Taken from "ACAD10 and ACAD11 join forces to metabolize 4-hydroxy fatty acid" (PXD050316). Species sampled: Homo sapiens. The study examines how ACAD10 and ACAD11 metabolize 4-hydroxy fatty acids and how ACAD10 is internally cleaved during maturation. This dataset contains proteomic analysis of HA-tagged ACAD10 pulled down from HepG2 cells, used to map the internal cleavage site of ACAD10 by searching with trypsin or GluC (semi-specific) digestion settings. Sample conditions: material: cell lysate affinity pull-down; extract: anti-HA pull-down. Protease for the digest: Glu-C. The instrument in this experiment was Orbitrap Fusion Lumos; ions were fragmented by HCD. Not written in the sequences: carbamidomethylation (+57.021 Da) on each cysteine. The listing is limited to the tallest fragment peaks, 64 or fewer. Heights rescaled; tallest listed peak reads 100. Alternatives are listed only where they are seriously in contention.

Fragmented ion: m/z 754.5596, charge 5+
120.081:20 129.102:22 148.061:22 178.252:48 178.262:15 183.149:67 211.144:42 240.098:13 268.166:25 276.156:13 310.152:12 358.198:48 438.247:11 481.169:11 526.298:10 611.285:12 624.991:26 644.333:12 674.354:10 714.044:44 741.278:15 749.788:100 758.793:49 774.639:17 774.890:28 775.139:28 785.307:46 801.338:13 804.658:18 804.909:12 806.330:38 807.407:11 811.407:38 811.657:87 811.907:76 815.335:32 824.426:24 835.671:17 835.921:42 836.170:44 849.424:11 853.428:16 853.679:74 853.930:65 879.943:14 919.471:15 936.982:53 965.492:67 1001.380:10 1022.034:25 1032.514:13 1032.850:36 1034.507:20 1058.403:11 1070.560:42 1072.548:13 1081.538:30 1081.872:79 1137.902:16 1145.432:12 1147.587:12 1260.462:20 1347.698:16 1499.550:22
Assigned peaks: y1 +E at 148.061, y2 +K at 276.156, y4 +HL at 526.298, y7 +QHQ at 919.471, y8 +D at 1034.507, y9 +L at 1147.587, y11 +SL at 1347.698, y11^2 at 674.354, y14^2 +SNV at 824.426, y16^2 +PQ at 936.982, y16^3 at 624.991, y17^2 +G at 965.492, y18^2 +L at 1022.034, y19^2 +P at 1070.560, y19^3 at 714.044, b14^2 at 758.793, b15^2 +I at 815.335, y15-NH3^2 at 879.943, b2-NH3 at 240.098, b14-NH3 at 1499.550, b14-H2O^2 at 749.788, b15-H2O^2 at 806.330, internal-PLG at 268.166
Rank 1: QQDSGSEPRGDEDDIPLGPQSNVSLLDQHQHLKE
Chance of being right: 90%
Also possible: nothing close
PTMs: none | Chemical formula: C156H246N48O61 | Error: -0.2 ppm | Intensity explained: 36% | Bonds covered: 13 of 33 | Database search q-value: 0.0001 | Source protein: Probable ATP-dependent RNA helicase DDX41 (DDX41, Q9UJV9) | Organism: Homo sapiens | Order taken from the database: Q1-D14, P19-Q20, S21-V23, S24-L25, Q28-Q30, H31-L32